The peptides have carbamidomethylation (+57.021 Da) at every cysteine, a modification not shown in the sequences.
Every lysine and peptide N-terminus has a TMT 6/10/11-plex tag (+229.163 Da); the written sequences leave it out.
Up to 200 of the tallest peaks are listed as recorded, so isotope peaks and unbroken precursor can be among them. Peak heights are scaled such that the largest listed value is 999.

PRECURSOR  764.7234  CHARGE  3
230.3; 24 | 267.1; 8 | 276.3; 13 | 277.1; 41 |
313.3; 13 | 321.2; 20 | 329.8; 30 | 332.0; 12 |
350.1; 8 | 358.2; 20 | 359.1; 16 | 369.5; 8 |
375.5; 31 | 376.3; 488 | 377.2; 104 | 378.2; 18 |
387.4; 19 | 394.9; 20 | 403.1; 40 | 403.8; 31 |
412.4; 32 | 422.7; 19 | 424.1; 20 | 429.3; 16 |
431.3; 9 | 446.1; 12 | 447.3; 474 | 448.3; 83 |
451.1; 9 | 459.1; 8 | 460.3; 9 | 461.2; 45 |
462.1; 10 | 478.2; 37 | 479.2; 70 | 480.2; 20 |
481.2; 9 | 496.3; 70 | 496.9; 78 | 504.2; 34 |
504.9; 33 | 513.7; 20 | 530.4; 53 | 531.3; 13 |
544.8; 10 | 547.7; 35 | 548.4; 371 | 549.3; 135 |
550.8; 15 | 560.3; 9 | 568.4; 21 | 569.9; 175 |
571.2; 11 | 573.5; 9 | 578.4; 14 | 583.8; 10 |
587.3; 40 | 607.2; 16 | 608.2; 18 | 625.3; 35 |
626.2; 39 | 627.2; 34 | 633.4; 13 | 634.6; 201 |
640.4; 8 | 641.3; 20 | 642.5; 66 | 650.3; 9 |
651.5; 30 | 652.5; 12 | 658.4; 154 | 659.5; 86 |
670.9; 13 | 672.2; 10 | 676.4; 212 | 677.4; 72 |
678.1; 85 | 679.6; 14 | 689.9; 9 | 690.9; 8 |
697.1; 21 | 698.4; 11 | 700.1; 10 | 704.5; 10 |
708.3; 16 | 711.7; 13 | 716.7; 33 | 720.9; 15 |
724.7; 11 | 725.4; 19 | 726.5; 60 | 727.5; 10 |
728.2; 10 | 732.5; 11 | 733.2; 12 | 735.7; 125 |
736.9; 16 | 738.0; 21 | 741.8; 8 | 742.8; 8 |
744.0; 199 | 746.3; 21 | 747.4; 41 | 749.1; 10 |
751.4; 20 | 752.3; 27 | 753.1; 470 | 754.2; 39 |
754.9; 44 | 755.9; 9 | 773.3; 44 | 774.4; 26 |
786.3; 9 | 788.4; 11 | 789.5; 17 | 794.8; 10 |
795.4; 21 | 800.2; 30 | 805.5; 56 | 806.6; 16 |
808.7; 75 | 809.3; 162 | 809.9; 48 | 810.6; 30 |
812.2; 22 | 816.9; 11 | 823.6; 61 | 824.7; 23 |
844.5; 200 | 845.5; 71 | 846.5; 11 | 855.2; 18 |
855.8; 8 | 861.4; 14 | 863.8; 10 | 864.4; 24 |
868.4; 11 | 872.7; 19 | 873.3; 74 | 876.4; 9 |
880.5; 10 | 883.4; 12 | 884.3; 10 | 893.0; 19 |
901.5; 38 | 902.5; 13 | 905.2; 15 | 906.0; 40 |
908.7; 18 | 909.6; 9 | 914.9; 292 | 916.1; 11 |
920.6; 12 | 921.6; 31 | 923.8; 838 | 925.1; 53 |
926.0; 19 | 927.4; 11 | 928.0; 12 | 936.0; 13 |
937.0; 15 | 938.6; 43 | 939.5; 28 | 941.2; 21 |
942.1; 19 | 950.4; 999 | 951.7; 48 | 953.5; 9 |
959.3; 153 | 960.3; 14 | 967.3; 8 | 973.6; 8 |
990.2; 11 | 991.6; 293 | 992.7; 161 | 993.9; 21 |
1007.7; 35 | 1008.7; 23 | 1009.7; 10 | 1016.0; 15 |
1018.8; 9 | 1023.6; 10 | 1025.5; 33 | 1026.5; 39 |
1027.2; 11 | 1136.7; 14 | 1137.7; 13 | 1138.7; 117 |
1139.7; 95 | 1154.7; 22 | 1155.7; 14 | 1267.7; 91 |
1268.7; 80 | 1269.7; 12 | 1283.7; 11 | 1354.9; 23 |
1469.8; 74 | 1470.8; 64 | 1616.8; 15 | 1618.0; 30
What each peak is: y1 (376.3) | y2 (447.3) | y3 (548.4) | y4 (676.4) | y5 (823.6) | y6 (938.6) | y8 (1154.7) | y9++ (651.5) | b3 (587.3) | b4 (658.4) | b5 (773.3) | b6 (844.5) | b7 (991.6) | b8 (1138.7) | b8++ (569.9) | b9 (1267.7) | b9++ (634.6) | b10++ (678.1) | b11 (1469.8) | b11++ (735.7) | b14++ (923.8) | y3-H2O (530.4) | y5-H2O (805.5) | y7-H2O (1007.7) | b15-H2O++ (950.4) | b14-H2O++ or b14-NH3++ (914.9) | b15++ or y15-H2O++ (959.3) | y1 iso1 (377.2) | y2 iso1 (448.3) | y3-H2O iso1 (531.3) | y3 iso1 (549.3) | b4 iso1 (659.5) | y4 iso1 (677.4) | b5 iso1 (774.4) | y5-H2O iso1 (806.6) | y5 iso1 (824.7) | b6 iso1 (845.5) | y6 iso1 (939.5) | b7 iso1 (992.7) | y7-H2O iso1 (1008.7) | b8 iso1 (1139.7) | y8 iso1 (1155.7) | b9 iso1 (1268.7) | b11 iso1 (1470.8)
Top candidate: QTQADAFFESDFQTAK (confidence 0.99)
Mods: only the fixed ones; Molecular formula: C97[13C]8H156N22[15N]2O33; Precursor mass error: +0.3 ppm; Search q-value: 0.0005; From protein: Glycoside hydrolase family 24 (PAPYR_7221, A0ABQ8UDF7); Location: 95-110; Organism: Paratrimastix pyriformis; Observed mass: 2291.148 Da

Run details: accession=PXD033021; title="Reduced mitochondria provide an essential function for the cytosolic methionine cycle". The sample was sourced from Paratrimastix pyriformis. Sample conditions: material: cells; tmt channels: differential centrifugation subcellular fractions (LOPIT). Digestion protease: trypsin. The spectra come from Orbitrap Fusion, and fragmentation was by CID. MS2 resolution: low (0.5 m/z tolerance).